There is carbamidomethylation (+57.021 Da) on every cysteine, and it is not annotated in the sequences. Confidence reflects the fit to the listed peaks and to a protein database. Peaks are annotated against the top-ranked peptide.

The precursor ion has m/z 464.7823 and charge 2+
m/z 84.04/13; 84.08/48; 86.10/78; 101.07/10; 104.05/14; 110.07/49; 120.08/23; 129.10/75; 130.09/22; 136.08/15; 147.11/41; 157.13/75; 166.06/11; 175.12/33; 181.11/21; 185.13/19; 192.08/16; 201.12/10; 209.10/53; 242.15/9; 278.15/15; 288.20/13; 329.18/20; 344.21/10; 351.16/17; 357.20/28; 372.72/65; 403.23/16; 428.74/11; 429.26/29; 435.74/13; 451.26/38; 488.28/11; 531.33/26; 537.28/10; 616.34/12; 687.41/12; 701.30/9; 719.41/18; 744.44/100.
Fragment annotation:
ion	m/z
y7	744.44
L/I immonium	86.10
a2	157.13
y1-H2O	129.10
y7^2	372.72
K-NH3 immonium	84.08
y1	147.11
y8^2	429.26
y1-NH3	130.09
b2	185.13
E-H2O immonium	84.04
y6	687.41
y6^2	344.21
b3	242.15
Suggested sequence: ALGAEAIRK
P(correct): 0.65
Close rivals: anything else 0.35
Neutral mass: 927.550 Da

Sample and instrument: Species in the dataset: Escherichia coli and Homo sapiens. Conditions of this sample: strain: A549; material: cells; treatment: no fixation; dose: 1 mM labeling reagent; time: 30 min labeling; medium: Ham's F-12K with 10% FBS. The protein sample was treated with trypsin for digestion. Fragmentation by HCD; spectra measured on Orbitrap Eclipse.